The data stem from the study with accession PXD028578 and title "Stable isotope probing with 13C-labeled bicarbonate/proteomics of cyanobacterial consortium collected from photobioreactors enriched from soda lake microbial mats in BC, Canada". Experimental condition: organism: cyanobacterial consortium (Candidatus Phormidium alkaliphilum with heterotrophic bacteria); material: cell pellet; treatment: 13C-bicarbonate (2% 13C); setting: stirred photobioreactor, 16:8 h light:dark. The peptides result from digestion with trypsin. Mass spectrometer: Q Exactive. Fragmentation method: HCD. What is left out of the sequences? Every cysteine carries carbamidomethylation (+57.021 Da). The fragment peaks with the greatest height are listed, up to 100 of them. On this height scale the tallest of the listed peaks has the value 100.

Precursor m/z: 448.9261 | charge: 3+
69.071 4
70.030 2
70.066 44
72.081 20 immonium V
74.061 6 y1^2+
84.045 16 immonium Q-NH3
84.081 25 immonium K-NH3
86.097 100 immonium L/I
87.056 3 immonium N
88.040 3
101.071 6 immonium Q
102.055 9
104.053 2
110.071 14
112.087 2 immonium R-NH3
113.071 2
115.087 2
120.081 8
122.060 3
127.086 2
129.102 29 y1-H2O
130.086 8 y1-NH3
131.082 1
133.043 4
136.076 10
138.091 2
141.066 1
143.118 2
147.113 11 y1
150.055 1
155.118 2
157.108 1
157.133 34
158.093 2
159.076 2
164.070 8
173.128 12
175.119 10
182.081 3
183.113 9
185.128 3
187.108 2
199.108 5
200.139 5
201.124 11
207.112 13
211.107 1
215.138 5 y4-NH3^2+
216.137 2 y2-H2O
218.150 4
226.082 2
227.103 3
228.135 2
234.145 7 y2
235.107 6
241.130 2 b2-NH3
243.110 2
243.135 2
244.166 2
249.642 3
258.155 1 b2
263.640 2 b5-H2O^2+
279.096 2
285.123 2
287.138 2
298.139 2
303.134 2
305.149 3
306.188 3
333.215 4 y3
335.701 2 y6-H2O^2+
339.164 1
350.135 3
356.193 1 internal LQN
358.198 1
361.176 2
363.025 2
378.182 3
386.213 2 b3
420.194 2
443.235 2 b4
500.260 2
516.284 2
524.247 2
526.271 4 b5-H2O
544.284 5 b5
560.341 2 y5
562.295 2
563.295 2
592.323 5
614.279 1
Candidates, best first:
* RTQGTLQNIVSK | 99%
PTMs: none | Calculated mass: 1343.7521 Da | Mass error: +3.2 ppm | Explained intensity: 46% | Bonds covered: 8 of 11 | Observed mass: 1343.756 Da | Residues the ladder does not order: R1-T2, L6-Q7, N8-I9